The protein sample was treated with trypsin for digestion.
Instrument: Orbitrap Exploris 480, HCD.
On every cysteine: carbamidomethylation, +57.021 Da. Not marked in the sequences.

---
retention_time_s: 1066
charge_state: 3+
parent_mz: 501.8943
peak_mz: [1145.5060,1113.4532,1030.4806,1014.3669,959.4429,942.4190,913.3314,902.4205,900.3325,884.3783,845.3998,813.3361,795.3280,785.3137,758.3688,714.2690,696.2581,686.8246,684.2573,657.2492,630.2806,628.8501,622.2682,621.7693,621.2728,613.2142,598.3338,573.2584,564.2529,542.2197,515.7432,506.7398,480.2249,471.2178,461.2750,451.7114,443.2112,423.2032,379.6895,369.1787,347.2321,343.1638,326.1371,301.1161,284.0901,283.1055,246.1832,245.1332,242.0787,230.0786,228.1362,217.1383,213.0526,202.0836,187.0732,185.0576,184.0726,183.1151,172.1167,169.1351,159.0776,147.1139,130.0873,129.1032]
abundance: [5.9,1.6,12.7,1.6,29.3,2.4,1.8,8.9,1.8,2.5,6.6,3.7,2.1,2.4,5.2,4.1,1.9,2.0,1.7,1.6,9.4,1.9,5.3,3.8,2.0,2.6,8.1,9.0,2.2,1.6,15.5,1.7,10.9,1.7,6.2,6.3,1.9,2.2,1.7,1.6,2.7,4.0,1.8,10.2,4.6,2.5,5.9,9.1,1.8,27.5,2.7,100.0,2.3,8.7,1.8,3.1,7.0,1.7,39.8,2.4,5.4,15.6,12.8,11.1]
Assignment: MINDAGGSCHNTVK, probability 99%
Mods: only the fixed ones | Molecular formula: C59H98N20O22S2 | Monoisotopic mass: 1502.6606 Da | Error: +0.3 ppm | Share of listed intensity explained: 80% | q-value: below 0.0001 | Observed mass: 1502.661 Da
Marked peaks: a2 217.14; y9 959.44; int. ND 230.08; y1 147.11; y10^2 515.74; y1-NH3 130.09; y10 1030.48; y1-H2O 129.10; y9^2 480.22; int. NDA 301.12; y12^2 630.28; b2 245.13; y11^2 573.26; y8 902.42; int. GGS 202.08; y5 598.33; int. GGS-H2O 184.07; y7 845.40; y8^2 451.71; y4 461.28; y11 1145.51; y2 246.18; int. DA-CO 159.08; y12-NH3^2 iso1 622.27; y6 758.37; int. IND 343.16; y12-NH3^2 621.77; int. IN 228.14; y3 347.23; y9-NH3 942.42; y7^2 423.20; y11-H2O^2 564.25; y13^2 686.82; y12-H2O^2 621.27; int. DA 187.07; y6^2 379.69; y9-H2O^2 471.22; y10-H2O^2 506.74